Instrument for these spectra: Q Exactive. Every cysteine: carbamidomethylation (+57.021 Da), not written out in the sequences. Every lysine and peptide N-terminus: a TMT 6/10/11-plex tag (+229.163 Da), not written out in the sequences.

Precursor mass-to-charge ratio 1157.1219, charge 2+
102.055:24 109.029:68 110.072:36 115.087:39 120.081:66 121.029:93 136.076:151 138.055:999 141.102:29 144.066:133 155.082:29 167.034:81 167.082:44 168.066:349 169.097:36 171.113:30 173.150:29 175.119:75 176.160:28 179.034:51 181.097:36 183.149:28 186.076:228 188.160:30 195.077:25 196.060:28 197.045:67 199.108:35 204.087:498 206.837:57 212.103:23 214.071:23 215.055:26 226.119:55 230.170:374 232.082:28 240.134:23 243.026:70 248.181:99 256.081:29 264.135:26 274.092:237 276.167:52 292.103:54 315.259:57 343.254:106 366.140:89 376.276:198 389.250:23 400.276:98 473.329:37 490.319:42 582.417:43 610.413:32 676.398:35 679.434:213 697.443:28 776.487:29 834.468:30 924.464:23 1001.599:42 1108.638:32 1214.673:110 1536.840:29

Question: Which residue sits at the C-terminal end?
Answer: The residue is lysine (K).

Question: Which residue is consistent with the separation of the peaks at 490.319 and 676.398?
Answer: Subtraction gives 186.079, which matches the residue mass of tryptophan (W) (186.079).

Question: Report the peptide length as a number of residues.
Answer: Peptide length = 17 residues.

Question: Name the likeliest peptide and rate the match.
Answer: LGPIS(+79.97)PPQPPSVSAWNK
Match confidence: 99%
Other candidates: -

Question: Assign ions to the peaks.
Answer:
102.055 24 unassigned
109.029 68 unassigned
110.072 36 unassigned
115.087 39 unassigned
120.081 66 unassigned
121.029 93 unassigned
136.076 151 unassigned
138.055 999 unassigned
141.102 29 unassigned
144.066 133 unassigned
155.082 29 unassigned
167.034 81 unassigned
167.082 44 unassigned
168.066 349 unassigned
169.097 36 unassigned
171.113 30 unassigned
173.150 29 unassigned
175.119 75 unassigned
176.160 28 unassigned
179.034 51 unassigned
181.097 36 unassigned
183.149 28 unassigned
186.076 228 unassigned
188.160 30 unassigned
195.077 25 unassigned
196.060 28 unassigned
197.045 67 unassigned
199.108 35 unassigned
204.087 498 unassigned
206.837 57 unassigned
212.103 23 unassigned
214.071 23 unassigned
215.055 26 unassigned
226.119 55 unassigned
230.170 374 tag ion
232.082 28 unassigned
240.134 23 unassigned
243.026 70 unassigned
248.181 99 unassigned
256.081 29 unassigned
264.135 26 unassigned
274.092 237 unassigned
276.167 52 unassigned
292.103 54 unassigned
315.259 57 a(1)
343.254 106 b(1)
366.140 89 unassigned
376.276 198 y(1)
389.250 23 unassigned
400.276 98 b(2)
473.329 37 unassigned
490.319 42 y(2)
582.417 43 a(4)
610.413 32 b(4)
676.398 35 y(3)
679.434 213 b(5)-H3PO4
697.443 28 unassigned
776.487 29 b(6)-H3PO4
834.468 30 y(5)
924.464 23 unassigned
1001.599 42 b(8)-H3PO4
1108.638 32 unassigned
1214.673 110 y(9)
1536.840 29 y(12)

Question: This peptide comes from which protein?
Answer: Protein PRRC2C (PRRC2C, Q9Y520), residues 2009 to 2025.

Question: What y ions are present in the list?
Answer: y1, y2, y3, y5, y9 and y12.

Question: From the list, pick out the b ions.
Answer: b1, b2 and b4.

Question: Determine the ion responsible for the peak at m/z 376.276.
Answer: The peak at m/z 376.276 comes from y(1), that is, the last residue (K), charge 1+.